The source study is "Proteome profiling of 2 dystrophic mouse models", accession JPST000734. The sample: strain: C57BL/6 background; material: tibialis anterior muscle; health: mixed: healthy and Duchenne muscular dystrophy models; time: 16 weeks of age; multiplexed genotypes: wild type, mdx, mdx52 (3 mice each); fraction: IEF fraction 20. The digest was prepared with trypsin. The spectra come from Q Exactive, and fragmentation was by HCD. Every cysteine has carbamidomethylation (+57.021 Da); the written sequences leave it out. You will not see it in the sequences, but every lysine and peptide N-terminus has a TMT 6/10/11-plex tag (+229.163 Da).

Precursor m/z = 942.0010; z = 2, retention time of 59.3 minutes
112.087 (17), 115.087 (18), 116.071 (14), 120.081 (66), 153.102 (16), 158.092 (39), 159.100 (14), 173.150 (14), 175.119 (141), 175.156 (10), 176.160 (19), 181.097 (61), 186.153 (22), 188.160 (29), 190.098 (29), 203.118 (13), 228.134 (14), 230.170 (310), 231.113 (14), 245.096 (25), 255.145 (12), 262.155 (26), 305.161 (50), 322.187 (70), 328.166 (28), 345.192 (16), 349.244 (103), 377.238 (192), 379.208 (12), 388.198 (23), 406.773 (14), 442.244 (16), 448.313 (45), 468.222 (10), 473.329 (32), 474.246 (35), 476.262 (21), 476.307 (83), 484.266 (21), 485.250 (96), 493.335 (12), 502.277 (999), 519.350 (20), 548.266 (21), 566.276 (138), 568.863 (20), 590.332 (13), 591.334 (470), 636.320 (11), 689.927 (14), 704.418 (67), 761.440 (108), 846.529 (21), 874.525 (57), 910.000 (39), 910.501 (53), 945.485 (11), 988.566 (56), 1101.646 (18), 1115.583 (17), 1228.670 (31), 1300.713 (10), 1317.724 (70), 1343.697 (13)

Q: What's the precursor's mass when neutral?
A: 1881.987 Da, calculated as (m/z − 1.00728) × 2.

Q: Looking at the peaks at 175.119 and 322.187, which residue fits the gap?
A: The gap amounts to 147.068; the matching residue is phenylalanine (F) at residue mass 147.068.

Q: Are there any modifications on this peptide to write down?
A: Yes. To report: oxidation on M12.

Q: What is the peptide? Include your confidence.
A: FVDIGINLTDPM[Oxidation]FR (secure)

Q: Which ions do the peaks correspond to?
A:
112.087 → imm(R-NH3)
120.081 → imm(F)
158.092 → y1-NH3
175.119 → y1
228.134 → internal IN
230.170 → whole tag
245.096 → internal PM[Oxidation]
305.161 → y2-NH3
322.187 → y2
349.244 → a1
377.238 → b1
448.313 → a2
476.307 → b2
502.277 → y4-CH4SO
548.266 → y4-H2O
566.276 → y4
591.334 → b3
704.418 → b4
761.440 → b5
846.529 → a6
874.525 → b6
910.000 → precursor-CH4SO 2+
910.501 → precursor-CH4SO 2+ 13C
945.485 → y8-CH4SO
988.566 → b7
1101.646 → b8
1115.583 → y10-CH4SO
1228.670 → y11-CH4SO
1317.724 → b10
1343.697 → y12-CH4SO

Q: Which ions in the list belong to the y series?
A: y1, y2 and y4.

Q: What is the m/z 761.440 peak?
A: The peak at m/z 761.440 comes from b5, that is, the first 5 residues (FVDIG), charge 1+.

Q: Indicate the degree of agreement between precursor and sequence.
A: A theoretical m/z of 942.0004 puts the error at +0.7 ppm.